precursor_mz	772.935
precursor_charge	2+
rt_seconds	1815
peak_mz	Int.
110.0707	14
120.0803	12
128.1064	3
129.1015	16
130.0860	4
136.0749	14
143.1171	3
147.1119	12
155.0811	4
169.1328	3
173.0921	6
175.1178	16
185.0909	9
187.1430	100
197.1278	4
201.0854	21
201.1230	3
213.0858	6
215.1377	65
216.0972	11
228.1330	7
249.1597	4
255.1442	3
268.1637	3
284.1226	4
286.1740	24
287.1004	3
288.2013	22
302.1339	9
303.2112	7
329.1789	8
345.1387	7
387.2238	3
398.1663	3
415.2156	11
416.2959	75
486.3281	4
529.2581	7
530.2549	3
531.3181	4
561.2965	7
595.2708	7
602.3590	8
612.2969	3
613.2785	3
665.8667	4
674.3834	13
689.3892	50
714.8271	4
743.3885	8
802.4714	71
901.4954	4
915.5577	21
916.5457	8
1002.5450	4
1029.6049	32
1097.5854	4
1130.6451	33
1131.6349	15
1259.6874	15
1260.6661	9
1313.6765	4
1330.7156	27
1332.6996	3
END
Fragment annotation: {"y1-H2O": 129.1015, "y1-NH3": 130.0860, "y1": 147.1119, "int. AE-CO": 173.0921, "a2": 187.1430, "b2-H2O": 197.1278, "int. AE": 201.0854, "int. IS": 201.1230, "b2": 215.1377, "int. TN": 216.0972, "int. NI": 228.1330, "b3-H2O": 268.1637, "int. AET-H2O": 284.1226, "b3": 286.1740, "int. AET": 302.1339, "y2": 303.2112, "int. TNI": 329.1789, "int. ETN": 345.1387, "a4": 387.2238, "b4": 415.2156, "y3": 416.2959, "y4": 531.3181, "y5": 602.3590, "b6-H2O": 612.2969, "b6-NH3": 613.2785, "y12 2+": 665.8667, "y6": 689.3892, "b7": 743.3885, "y7": 802.4714, "y8": 915.5577, "y9": 1029.6049, "y10": 1130.6451, "y11": 1259.6874, "y12": 1330.7156}
Leading candidate: TLAETNIISADIRK, 99%
Modifications: none; Bond coverage: 12 of 13; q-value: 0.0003; Precursor neutral mass: 1543.855 Da; Residues the ladder does not order: T1-L2

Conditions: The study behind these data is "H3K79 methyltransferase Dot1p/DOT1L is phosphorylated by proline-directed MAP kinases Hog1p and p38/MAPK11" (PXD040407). The specimen is from Saccharomyces cerevisiae. The sample: material: purified Dot1p protein (gel band). The protein sample was treated with trypsin for digestion. Measured on Q Exactive HF.